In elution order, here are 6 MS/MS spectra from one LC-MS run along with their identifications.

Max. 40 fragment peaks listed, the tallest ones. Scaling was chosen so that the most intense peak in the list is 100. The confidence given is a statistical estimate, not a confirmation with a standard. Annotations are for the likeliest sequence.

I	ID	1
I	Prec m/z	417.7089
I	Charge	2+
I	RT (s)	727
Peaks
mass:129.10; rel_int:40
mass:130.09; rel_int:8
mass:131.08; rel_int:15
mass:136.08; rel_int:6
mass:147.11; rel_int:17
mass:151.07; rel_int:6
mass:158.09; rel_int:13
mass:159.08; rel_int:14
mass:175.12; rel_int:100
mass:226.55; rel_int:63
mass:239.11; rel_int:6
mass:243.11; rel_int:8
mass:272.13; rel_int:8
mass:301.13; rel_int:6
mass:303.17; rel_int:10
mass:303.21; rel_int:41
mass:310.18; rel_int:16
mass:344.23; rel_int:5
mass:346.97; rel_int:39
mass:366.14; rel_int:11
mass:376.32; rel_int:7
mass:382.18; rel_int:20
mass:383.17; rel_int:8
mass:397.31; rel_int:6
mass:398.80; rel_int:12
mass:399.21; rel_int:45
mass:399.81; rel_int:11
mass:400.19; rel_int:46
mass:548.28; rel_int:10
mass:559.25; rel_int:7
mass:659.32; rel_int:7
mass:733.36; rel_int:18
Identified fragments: 147.11 -> y1, 310.18 -> y2, 548.28 -> y4, 733.36 -> y6, 159.08 -> b2, 129.10 -> y1-H2O, 130.09 -> y1-NH3, 131.08 -> a2, 136.08 -> immonium Y
Matches:
1) TGQTHYK [0.95]
Formula: C36H55N11O12; Explained intensity: 23%

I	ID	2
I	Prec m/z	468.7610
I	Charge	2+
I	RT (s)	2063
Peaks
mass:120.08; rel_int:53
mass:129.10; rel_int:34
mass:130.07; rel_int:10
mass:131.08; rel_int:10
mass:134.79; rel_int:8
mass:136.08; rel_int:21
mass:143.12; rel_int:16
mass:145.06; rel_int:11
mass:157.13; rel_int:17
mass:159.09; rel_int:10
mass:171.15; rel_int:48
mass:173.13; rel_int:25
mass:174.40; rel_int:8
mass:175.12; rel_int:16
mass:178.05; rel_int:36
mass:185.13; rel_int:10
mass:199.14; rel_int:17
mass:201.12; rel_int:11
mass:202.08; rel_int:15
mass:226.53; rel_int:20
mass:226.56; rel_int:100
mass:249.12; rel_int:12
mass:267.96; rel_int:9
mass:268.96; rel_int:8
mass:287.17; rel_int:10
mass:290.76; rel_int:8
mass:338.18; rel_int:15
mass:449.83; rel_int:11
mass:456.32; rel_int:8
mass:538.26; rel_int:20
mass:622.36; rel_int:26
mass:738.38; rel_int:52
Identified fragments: 175.12 -> y1, 338.18 -> y2, 538.26 -> y4, 738.38 -> y6, 199.14 -> b2, 171.15 -> a2, 136.08 -> immonium Y
Matches:
1) VVSIAEYR [0.95]
Formula: C42H69N11O13; Explained intensity: 28%

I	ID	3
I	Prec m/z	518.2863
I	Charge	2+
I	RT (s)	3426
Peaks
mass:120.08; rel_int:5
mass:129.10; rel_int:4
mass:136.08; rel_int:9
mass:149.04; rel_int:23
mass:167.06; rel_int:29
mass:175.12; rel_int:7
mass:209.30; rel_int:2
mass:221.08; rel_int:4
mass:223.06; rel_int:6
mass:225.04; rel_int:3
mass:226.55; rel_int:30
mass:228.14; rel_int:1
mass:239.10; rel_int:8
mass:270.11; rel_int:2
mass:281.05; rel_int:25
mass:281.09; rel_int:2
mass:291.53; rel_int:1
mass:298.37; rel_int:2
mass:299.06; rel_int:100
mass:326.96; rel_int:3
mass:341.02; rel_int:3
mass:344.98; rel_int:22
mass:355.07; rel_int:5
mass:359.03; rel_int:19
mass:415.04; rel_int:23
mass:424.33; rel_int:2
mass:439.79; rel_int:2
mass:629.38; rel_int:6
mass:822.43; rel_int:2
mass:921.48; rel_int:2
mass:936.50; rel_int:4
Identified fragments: 175.12 -> y1, 629.38 -> y5, 936.50 -> y8, 129.10 -> a2, 136.08 -> immonium Y
Matches:
1) VGSYPLLMR [0.90]
Formula: C47H78N12O12S; Explained intensity: 8%

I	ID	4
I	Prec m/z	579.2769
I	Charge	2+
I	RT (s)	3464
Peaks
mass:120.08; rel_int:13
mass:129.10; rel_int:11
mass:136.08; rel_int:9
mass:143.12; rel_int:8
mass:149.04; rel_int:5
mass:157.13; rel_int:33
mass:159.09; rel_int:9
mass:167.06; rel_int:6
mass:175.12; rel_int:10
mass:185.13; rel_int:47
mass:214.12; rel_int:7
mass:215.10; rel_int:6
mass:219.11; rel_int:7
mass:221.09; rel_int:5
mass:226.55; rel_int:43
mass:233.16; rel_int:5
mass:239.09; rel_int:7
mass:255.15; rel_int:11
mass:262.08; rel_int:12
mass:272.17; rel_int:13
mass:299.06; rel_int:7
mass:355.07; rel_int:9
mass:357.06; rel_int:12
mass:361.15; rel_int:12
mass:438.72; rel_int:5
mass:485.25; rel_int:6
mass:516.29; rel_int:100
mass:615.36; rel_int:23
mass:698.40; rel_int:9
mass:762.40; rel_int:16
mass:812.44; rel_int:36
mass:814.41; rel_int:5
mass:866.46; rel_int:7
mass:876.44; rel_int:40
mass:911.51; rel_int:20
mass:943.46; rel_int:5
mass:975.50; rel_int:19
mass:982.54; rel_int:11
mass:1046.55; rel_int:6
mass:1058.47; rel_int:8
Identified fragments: 175.12 -> y1, 485.25 -> y3, 814.41 -> y6, 943.46 -> y7, 1058.47 -> y8, 215.10 -> b2, 120.08 -> immonium F, 136.08 -> immonium Y
Matches:
1) VDETLDFYR [0.90]
Formula: C52H76N12O18; Explained intensity: 10%

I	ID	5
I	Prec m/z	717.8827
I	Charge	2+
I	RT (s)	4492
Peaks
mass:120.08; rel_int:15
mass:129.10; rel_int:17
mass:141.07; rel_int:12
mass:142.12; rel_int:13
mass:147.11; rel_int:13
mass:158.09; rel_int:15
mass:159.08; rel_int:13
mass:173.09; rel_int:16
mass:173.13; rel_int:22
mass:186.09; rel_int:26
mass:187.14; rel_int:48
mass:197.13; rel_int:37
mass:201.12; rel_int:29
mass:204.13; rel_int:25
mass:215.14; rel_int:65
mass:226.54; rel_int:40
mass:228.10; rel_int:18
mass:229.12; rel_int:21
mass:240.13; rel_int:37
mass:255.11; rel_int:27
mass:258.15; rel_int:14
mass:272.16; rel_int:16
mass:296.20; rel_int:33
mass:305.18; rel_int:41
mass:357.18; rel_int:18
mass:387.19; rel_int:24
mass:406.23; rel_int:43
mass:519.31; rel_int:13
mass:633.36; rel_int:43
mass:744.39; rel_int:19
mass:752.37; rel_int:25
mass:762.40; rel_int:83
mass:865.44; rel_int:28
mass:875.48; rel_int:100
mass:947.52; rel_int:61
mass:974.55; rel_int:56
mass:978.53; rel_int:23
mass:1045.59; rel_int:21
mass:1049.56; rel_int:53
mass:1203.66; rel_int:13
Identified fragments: 752.37 -> y6, 865.44 -> y7, 978.53 -> y8, 1049.56 -> y9, 186.09 -> b2, 255.11 -> b3-H2O, 158.09 -> a2
Matches:
1) NASIALLYEDAVR [0.90]
Formula: C63H103N17O21; Explained intensity: 16%

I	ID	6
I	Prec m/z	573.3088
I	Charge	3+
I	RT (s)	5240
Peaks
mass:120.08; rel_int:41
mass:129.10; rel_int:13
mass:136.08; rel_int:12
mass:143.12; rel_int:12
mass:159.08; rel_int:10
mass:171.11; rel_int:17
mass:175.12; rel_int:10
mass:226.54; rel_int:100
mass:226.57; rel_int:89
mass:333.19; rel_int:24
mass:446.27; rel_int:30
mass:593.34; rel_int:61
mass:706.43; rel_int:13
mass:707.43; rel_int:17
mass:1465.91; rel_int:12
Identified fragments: 175.12 -> y1, 333.19 -> y3, 446.27 -> y4, 593.34 -> y5, 706.43 -> y6, 171.11 -> b2, 143.12 -> a2, 159.08 -> internal GT, 120.08 -> immonium F
Matches:
1) IGTPEDVTGAAIFLASR [0.90]
Formula: C76H124N20O25; Explained intensity: 47%

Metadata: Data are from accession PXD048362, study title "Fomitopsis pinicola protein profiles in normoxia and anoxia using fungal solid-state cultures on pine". Sample from Fomitopsis pinicola. Proteins were proteolysed with trypsin. For these measurements the instrument was Orbitrap Exploris 480.